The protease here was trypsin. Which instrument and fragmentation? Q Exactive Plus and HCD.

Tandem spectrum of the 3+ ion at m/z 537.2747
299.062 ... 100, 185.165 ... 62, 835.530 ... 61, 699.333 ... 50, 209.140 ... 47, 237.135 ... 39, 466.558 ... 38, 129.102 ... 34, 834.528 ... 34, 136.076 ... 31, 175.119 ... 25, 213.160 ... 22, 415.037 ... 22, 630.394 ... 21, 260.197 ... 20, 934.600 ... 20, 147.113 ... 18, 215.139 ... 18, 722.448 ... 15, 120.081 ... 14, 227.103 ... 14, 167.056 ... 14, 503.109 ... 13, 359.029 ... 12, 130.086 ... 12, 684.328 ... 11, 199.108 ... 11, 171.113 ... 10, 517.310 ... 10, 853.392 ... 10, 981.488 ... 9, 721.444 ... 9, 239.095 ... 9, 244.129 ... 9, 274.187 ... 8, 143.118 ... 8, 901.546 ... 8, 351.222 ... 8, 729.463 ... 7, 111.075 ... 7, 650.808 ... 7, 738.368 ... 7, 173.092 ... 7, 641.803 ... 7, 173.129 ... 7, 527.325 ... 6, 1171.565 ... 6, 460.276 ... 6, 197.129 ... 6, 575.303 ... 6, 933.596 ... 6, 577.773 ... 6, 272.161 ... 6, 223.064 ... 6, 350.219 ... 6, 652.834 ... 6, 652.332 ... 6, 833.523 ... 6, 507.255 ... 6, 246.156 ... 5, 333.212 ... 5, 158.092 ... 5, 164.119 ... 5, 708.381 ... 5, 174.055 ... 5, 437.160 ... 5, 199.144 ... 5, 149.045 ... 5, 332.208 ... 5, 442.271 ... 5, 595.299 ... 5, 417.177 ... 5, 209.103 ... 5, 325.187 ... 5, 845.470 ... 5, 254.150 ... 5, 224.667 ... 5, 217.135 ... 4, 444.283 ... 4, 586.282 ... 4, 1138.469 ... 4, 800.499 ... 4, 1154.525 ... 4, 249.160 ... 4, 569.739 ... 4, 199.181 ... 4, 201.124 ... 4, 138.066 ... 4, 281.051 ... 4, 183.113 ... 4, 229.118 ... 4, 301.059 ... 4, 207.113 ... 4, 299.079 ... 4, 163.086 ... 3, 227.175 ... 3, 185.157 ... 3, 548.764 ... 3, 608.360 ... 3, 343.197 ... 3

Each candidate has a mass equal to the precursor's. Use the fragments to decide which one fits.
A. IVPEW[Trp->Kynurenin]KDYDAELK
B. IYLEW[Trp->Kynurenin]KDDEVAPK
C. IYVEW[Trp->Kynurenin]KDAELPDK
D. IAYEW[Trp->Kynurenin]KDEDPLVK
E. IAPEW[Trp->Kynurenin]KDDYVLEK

The peptide is IVPEW[Trp->Kynurenin]KDYDAELK (A).

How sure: highly likely, 90%
Fragment matches:
y1 147.11
y2 260.20
y4 460.28
y5 575.30
y6 738.37
y7 853.39
y8 981.49
y9 1171.57
y9²⁺ 586.28
y10²⁺ 650.81
y11²⁺ 699.33
y11³⁺ 466.56
b2 213.16
y1-H2O 129.10
y1-NH3 130.09
y9-NH3²⁺ 577.77
y10-H2O²⁺ 641.80
a2 185.17
int. PEW[Trp->Kynurenin] 417.18
immonium Y 136.08